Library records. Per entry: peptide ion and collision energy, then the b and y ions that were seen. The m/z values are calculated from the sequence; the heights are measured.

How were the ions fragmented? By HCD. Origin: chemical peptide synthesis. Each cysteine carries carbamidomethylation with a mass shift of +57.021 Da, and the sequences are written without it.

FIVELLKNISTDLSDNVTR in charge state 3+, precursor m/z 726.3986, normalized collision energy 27
175.119	22	y1
261.160	63	b2
276.167	9	y2
360.228	14	b3
375.235	6	y3
489.271	22	b4
489.278	22	y4
579.350	18	b10²⁺
602.355	10	b5
604.305	38	y5
687.387	14	b12²⁺
691.337	100	y6
731.878	20	y13²⁺
788.420	23	y14²⁺
804.421	33	y7
844.959	11	b15²⁺
844.963	11	y15²⁺
909.484	33	y16²⁺
919.448	32	y8
951.515	12	b17²⁺
957.577	17	b8
959.018	68	y17²⁺
1020.496	27	y9
1107.528	23	y10

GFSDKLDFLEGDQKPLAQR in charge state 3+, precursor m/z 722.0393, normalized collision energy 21
175.119	13	y1
205.097	14	b2
292.129	10	b3
420.756	40	y7²⁺
506.780	36	y9²⁺
571.302	9	y10²⁺
584.352	100	y5
758.891	41	y13²⁺
763.362	17	b7
790.883	34	b14²⁺
815.433	53	y14²⁺
879.481	19	y15²⁺
910.430	12	b8
980.510	41	y17²⁺
995.499	17	b18²⁺
1023.515	19	b9
1152.557	22	b10
1324.606	29	b12
1452.664	12	b13

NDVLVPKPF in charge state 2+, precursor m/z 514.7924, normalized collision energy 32
166.086	2	y1
230.077	78	b2
244.647	1	y4²⁺
263.139	100	y2
294.181	1	y5²⁺
329.146	69	b3
391.234	10	y3
442.230	10	b4
488.287	70	y4
541.298	1	b5
587.355	25	y5
700.439	17	y6
799.508	6	y7
914.535	1	y8

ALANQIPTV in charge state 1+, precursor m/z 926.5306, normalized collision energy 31
185.128	19	b2
219.134	7	y2
256.166	12	b3
316.187	40	y3
370.208	29	b4
429.271	11	y4
498.267	100	b5
611.351	41	b6

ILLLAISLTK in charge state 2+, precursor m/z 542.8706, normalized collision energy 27
147.113	4	y1
227.175	59	b2
340.259	18	b3
429.787	4	y8²⁺
448.277	4	y4
561.361	12	y5
632.398	42	y6
745.482	49	y7
858.566	100	y8
971.650	15	y9

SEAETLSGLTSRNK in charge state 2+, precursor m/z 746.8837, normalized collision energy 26
147.113	3	y1
217.082	23	b2
261.156	8	y2
288.119	22	b3
417.162	16	b4
417.257	3	y3
488.283	2	y9²⁺
504.289	12	y4
518.209	15	b5
538.807	18	y10²⁺
603.328	27	y11²⁺
605.337	28	y5
631.293	10	b6
638.846	75	y12²⁺
703.368	2	y13²⁺
718.325	6	b7
718.421	7	y6
775.442	56	y7
862.474	100	y8
975.558	37	y9
1076.606	40	y10
1205.648	10	y11
1232.612	6	b12
1276.686	8	y12
1346.655	3	b13

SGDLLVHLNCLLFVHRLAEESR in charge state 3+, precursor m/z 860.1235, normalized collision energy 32
145.061	1	b2
175.119	5	y1
260.088	17	b3
262.151	14	y2
373.172	14	b4
391.194	2	y3
486.256	11	b5
499.262	2	y8²⁺
585.324	5	b6
622.331	2	y10²⁺
704.357	2	y6
722.383	5	b7
815.430	4	y13²⁺
835.467	4	b8
859.956	9	b15²⁺
860.458	100	y7
872.452	20	y14²⁺
928.994	24	y15²⁺
997.517	51	y8
997.523	51	y16²⁺
1047.057	24	y17²⁺
1103.599	10	y18²⁺
1159.110	3	b20²⁺

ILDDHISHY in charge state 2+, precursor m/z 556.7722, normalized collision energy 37
182.081	57	y1
227.175	21	b2
319.140	82	y2
328.661	19	y5²⁺
342.202	5	b3
386.175	19	y6²⁺
406.172	100	y3
443.688	19	y7²⁺
457.229	7	b4
500.230	21	y8²⁺
519.256	36	y4
594.288	52	b5
656.315	41	y5
707.372	8	b6
771.342	19	y6
794.404	10	b7
886.369	52	y7
999.453	23	y8

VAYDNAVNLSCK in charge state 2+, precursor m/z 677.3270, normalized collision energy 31
147.113	20	y1
171.113	81	b2
307.143	31	y2
334.176	16	b3
394.175	69	y3
449.203	13	b4
453.229	5	y8²⁺
507.260	33	y4
563.246	10	b5
592.274	26	y10²⁺
621.302	100	y5
627.793	3	y11²⁺
634.283	17	b6
720.371	93	y6
791.408	44	y7
847.394	4	b8
905.451	64	y8
960.479	4	b9
1020.478	76	y9
1183.541	67	y10
1254.578	25	y11

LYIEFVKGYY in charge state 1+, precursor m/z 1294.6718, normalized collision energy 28
277.155	25	b2
519.281	34	b4
530.261	100	y4
629.329	30	y5
666.350	60	b5
765.418	62	b6
776.398	23	y6
893.513	9	b7
905.440	15	y7
950.535	75	b8
1018.524	9	y8
1113.598	86	b9

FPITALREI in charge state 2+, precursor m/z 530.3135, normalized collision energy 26
132.102	6	y1
245.128	28	b2
358.213	12	b3
400.245	3	b7²⁺
408.253	4	y7²⁺
417.246	4	y3
456.779	100	y8²⁺
459.260	6	b4
464.766	4	b8²⁺
601.367	25	y5
702.414	84	y6
815.499	61	y7
912.551	15	y8

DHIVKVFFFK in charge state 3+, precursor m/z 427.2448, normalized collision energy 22
147.113	19	y1
221.128	1	y3²⁺
253.093	100	b2
294.181	18	y2
294.663	13	y4²⁺
297.174	5	b5²⁺
344.197	37	y5²⁺
346.708	52	b6²⁺
366.177	62	b3
408.244	20	y6²⁺
420.242	19	b7²⁺
441.250	50	y3
457.779	31	y7²⁺
465.246	57	b4
493.777	13	b8²⁺
514.321	100	y8²⁺
567.311	14	b9²⁺
582.850	2	y9²⁺
588.318	94	y4
593.341	21	b5
687.386	30	y5
692.409	5	b6
815.481	11	y6
839.477	3	b7
914.550	2	y7
986.546	3	b8